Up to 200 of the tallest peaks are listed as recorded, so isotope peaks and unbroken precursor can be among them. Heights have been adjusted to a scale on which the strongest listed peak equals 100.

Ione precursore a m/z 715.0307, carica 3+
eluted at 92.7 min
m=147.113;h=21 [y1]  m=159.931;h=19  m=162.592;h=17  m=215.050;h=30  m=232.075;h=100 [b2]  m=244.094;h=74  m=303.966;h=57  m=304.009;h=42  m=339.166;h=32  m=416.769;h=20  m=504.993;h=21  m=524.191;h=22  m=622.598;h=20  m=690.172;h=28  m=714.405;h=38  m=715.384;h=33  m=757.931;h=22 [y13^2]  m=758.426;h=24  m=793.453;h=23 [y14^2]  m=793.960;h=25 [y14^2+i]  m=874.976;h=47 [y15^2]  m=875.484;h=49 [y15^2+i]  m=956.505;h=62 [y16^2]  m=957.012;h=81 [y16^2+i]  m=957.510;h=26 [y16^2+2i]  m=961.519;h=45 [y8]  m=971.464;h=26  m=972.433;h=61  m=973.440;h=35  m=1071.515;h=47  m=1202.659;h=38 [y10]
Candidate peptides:
  AC(cam)YYAAQIIQGLEHLHQK, very likely, 90%
PTMs: carbamidomethylation on C2 | Chemical formula: C96H147N27O27S | Cleavages seen: 7 of 17 | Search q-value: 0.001 | Source protein: G protein-coupled receptor kinase (grk1a, Q1XHM0) | Species: Danio rerio | Order not fixed by the main ion series: A1-C2, A6-I8, I9-Q10, G11-Q17

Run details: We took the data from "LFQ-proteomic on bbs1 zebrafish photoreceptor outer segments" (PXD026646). Origin (species): Danio rerio. Sample conditions: material: photoreceptor outer segments (retina); genotype: wild type sibling; time: adult, 5 months; extract: sucrose gradient enriched outer segments. Protein cleavage by trypsin. How were the spectra acquired? On Q Exactive HF, using HCD.